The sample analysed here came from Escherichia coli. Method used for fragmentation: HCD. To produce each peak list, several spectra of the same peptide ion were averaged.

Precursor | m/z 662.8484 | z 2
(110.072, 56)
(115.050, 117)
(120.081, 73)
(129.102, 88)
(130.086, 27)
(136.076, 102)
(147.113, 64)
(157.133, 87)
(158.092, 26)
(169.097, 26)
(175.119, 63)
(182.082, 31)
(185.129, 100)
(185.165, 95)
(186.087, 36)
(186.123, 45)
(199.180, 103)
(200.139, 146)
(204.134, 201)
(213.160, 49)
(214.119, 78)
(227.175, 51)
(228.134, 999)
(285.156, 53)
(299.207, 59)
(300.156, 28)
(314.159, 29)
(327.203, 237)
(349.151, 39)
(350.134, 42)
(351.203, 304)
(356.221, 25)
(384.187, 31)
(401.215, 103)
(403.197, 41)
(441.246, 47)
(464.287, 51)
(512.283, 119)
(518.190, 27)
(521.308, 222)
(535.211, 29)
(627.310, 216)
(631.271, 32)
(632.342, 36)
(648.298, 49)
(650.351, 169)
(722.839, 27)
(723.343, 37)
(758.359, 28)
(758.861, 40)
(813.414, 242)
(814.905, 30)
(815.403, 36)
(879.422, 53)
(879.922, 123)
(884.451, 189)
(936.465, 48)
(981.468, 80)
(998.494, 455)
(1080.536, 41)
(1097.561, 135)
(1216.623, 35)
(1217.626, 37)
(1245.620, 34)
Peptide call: (carb)-ALVNAYEGLFGK [0.99]
PTMs: carbamylation on the N-terminus; Chemical formula: C61H93N15O18; Monoisotopic mass: 1323.6823 Da; Bond coverage: 11 of 11; Species: Escherichia coli
What each peak is: 228.134 (b2), 998.494 (y9), 351.203 (y3), 813.414 (y7), 327.203 (b3), 521.308 (y5), 204.134 (y2), 884.451 (y8), 650.351 (y6), 200.139 (a2), 1097.561 (y10), 512.283 (b5), 115.050 (b1), 136.076 (Imm-Y), 185.165 (LV-28 internal), 129.102 (y1-18), 981.468 (y9-17), 214.119 (VN internal), 120.081 (Imm-F), 147.113 (y1), 299.207 (a3), 285.156 (VNA internal), 464.287 (y4), 213.160 (LV internal), 441.246 (b4), 186.123 (y2-18), 350.134 (YEG internal), 1080.536 (y10-17), 349.151 (NAY internal), 632.342 (y6-18), 186.087 (NA internal), 300.156 (EGL internal), 130.086 (y1-17), 158.092 (NA-28 internal)